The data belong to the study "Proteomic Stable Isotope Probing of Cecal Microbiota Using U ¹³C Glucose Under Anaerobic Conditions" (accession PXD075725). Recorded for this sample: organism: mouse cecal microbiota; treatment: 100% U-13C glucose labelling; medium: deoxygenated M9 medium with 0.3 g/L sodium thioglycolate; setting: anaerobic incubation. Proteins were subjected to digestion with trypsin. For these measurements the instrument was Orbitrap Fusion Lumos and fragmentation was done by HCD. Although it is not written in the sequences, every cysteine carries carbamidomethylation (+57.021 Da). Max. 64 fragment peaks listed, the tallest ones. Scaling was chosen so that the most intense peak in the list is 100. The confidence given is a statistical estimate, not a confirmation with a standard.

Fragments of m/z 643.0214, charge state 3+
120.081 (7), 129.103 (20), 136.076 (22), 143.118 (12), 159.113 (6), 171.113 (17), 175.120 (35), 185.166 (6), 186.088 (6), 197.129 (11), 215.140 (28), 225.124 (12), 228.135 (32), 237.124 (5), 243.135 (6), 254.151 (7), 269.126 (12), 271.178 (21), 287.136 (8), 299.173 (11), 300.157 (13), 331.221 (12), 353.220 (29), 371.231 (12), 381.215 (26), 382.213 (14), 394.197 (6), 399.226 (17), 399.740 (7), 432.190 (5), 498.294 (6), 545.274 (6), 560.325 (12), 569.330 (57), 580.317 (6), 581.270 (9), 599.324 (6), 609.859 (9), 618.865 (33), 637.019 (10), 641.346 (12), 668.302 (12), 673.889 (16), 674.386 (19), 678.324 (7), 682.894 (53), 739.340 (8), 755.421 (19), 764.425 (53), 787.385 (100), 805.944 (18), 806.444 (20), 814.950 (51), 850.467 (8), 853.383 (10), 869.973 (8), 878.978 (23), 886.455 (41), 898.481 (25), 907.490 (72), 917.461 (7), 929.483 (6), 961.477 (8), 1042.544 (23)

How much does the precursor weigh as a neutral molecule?
By the relation M = (m/z − 1.00728) × 3, M is 1926.042 Da.

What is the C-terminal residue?
R, that is, arginine.

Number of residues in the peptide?
Residues: 17.

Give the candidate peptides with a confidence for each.
IGGATYQVPIEVRPDRR
Conf.: 0.99
Competing matches: none found

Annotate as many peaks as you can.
{"175.12": "y1", "331.22": "y2", "399.74": "y6++", "569.33": "y9++", "618.87": "y10++", "682.89": "y11++", "764.43": "y12++", "814.95": "y13++", "850.47": "y14++", "878.98": "y15++", "907.49": "y16++", "171.11": "b2", "228.14": "b3", "299.17": "b4", "560.33": "y9-H2O++", "609.86": "y10-H2O++", "673.89": "y11-H2O++", "674.39": "y11-NH3++", "755.42": "y12-H2O++", "805.94": "y13-H2O++", "806.44": "y13-NH3++", "869.97": "y15-H2O++", "898.48": "y16-H2O++", "382.21": "b5-H2O", "545.27": "b6-H2O", "143.12": "a2", "271.18": "a4", "637.02": "prec-H2O+++", "186.09": "int. GGA", "197.13": "int. VP", "215.14": "int. IE-CO", "225.12": "int. IE-H2O", "243.14": "int. IE", "287.14": "int. GGAT", "136.08": "imm(Y)"}

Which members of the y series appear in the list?
y1, y2, y6, y9, y10, y11, y12, y13, y14, y15 and y16.

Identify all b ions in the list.
b2, b3 and b4.

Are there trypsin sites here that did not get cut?
The count is 1, after R16.

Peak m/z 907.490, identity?
m/z: 907.490 | Ion: y16++ | Description: the last 16 residues (GGATYQVPIEVRPDRR), charge 2+